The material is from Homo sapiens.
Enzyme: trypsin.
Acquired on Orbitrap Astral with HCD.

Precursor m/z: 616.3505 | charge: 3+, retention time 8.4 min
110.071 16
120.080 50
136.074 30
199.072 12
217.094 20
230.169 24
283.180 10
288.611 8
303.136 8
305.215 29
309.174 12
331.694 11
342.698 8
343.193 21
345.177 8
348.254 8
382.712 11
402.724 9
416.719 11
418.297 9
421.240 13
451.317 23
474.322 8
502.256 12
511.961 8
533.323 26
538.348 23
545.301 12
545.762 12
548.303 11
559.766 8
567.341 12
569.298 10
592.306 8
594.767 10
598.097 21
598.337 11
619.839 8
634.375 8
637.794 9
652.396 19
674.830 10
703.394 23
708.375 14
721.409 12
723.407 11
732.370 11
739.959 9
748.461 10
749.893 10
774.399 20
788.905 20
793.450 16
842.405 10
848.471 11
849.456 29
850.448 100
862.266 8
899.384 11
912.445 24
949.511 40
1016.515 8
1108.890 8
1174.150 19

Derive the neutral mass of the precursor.
In daltons, 1846.030, from (m/z − 1.00728) × 3.

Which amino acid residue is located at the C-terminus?
Residue: lysine (K).

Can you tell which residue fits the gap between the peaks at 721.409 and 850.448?
Gap: 129.039 | Match: glutamate (E) | Residue mass: 129.043

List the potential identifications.
[+304.2071]-LDTSEVVFNSK[+304.2071]
Assignment confidence: high, 99%

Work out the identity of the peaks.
[(850.448, "b5"), (120.080, "immonium F"), (949.511, "b6"), (305.215, "cleaved tag"), (533.323, "b2"), (703.394, "b4-H2O"), (451.317, "y1"), (538.348, "y2"), (652.396, "y3"), (721.409, "b4"), (598.337, "y8-H2O^2+"), (418.297, "b1"), (634.375, "b3")]